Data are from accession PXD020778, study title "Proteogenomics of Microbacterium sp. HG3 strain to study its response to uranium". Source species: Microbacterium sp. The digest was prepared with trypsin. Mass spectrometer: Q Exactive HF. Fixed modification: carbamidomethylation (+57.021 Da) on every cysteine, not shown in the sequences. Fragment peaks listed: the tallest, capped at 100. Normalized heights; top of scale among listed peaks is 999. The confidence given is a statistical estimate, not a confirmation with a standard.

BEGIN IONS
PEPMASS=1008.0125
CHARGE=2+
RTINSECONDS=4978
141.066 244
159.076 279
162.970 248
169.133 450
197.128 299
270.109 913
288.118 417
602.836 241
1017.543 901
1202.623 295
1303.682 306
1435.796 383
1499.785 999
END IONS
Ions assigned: 1017.54 y8+, 1202.62 y10+, 1499.79 y13+, 159.08 b2+, 288.12 b3+, 1435.80 y13-CH4SO+, 141.07 b2-H2O+, 270.11 b3-H2O+, 169.13 int PV-CO, 197.13 int PV
Suggested sequence: GTEIDPVTGQPVELM[+15.9949]WVK (0.90)
PTMs: oxidation on M15; Molecular formula: C90H143N21O29S